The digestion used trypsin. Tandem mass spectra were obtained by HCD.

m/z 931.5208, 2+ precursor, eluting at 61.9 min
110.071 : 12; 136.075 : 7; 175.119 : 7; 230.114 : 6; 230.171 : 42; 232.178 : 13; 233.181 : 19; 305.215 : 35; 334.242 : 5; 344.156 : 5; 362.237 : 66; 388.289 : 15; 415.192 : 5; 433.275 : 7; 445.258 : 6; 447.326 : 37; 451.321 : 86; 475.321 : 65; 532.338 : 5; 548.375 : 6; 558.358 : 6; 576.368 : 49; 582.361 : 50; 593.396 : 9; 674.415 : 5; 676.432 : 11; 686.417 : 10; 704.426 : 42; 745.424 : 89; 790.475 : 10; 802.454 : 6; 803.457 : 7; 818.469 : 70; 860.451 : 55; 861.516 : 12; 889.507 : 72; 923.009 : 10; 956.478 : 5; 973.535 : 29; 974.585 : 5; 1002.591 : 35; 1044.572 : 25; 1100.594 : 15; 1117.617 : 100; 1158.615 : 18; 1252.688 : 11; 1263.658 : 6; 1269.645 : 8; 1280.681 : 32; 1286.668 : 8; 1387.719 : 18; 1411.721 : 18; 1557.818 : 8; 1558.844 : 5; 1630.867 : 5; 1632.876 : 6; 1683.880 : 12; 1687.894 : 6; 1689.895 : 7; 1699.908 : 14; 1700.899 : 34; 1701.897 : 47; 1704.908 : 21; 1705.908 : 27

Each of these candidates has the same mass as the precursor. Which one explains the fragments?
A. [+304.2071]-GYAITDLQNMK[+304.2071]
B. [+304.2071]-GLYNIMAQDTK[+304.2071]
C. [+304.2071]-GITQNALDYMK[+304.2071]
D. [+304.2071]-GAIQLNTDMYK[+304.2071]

Final answer: C, [+304.2071]-GITQNALDYMK[+304.2071]. b and y ions with a match: 5 for A, 5 for B, 19 for C and 9 for D.

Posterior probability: 0.99
Annotated peaks:
ion	m/z
b8	1117.62
y3	745.42
y1	451.32
b6	889.51
b5	818.47
b1	362.24
b2	475.32
y4	860.45
y2	582.36
b3	576.37
b4	704.43
a2	447.33
whole tag	305.22
b7	1002.59
b9	1280.68
y5	973.54
y6	1044.57
y9	1387.72
b10	1411.72
y7	1158.62
b8-NH3	1100.59
a6	861.52
a9	1252.69
a4	676.43
parent-NH3++	923.01
b4-H2O	686.42
a5	790.48
y8-NH3	1269.65
y8	1286.67
imm. Y	136.08
b3-H2O	558.36
a3	548.38
b9-NH3	1263.66
int. TQ	230.11
a1	334.24
int. TQNA	415.19
int. TQN	344.16